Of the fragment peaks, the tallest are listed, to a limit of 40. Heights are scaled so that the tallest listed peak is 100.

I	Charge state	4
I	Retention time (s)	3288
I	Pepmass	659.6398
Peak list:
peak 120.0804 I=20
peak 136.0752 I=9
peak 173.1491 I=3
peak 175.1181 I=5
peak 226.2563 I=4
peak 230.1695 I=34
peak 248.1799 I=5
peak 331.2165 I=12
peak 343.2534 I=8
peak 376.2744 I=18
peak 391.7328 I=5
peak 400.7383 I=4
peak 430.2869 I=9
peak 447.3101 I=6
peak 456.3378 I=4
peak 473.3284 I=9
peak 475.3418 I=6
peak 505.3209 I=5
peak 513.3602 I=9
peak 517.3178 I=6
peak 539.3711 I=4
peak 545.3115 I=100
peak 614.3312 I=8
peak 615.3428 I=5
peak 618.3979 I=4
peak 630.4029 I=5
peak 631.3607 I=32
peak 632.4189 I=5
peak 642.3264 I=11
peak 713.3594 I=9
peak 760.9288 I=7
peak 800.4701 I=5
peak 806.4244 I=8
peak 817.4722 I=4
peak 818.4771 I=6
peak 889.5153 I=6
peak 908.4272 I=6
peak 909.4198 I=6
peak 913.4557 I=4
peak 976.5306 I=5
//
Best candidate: (+229.16)-SISITSALLTEK(+229.16)DAELEK(+229.16)
Match confidence: almost certain
Monoisotopic mass: 2634.5300 Da
Error: +0.0 ppm
Intensity explained: 51%
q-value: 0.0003
Source protein: CAP-Gly domain-containing linker protein 1 (CLIP1, P30622)
Protein positions: 1234-1251
Residues the ladder does not order: S1-I2, T5-S6, T10-E15
Annotated peaks: cleaved tag at 230.1695 | y_1 at 376.2744 | y_5-H2O^2 at 400.7383 | b_2 at 430.2869 | y_2 at 505.3209 | b_3 at 517.3178 | y_10^3 at 545.3115 | y_3 at 618.3979 | b_4 at 630.4029 | y_9^2 at 760.9288 | b_6-H2O at 800.4701 | y_10^2 at 817.4722 | b_6 at 818.4771 | b_7 at 889.5153

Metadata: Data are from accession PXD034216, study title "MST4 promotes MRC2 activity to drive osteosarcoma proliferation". Sample organism: Homo sapiens. Sample conditions: strain: SaOS-2; material: osteosarcoma cells; tmt mix: MST4 overexpression and empty vector control, three replicates each. Digest: trypsin. These are HCD spectra acquired on Orbitrap Fusion.